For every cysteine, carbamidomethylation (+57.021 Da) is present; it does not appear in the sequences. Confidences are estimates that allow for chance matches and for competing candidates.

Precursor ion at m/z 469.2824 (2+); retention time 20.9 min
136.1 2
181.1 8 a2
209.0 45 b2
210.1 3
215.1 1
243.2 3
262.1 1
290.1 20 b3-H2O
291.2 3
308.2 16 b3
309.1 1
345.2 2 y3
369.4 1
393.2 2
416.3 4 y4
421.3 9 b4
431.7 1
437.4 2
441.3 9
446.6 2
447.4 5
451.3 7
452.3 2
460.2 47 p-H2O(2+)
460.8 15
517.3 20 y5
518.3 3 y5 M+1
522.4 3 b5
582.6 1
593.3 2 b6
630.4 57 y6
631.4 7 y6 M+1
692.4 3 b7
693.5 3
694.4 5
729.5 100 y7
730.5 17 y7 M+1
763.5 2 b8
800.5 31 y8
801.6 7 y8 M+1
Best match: HAVITAVAR, very strong
Chemical formula: C41H72N14O11 | Intensity explained: 86% | Bond coverage: 8 of 8 | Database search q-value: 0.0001 | Source protein: Lipoyl synthase (lipA, O32129) | Location: 103-111 | Precursor neutral mass: 936.550 Da | Order not shown by the fragments: none

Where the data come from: Organism(s): Bacillus subtilis subsp. subtilis str. 168. Proteins were digested with trypsin. MS/MS fragmentation: CID. MS2 resolution: low (0.5 m/z tolerance).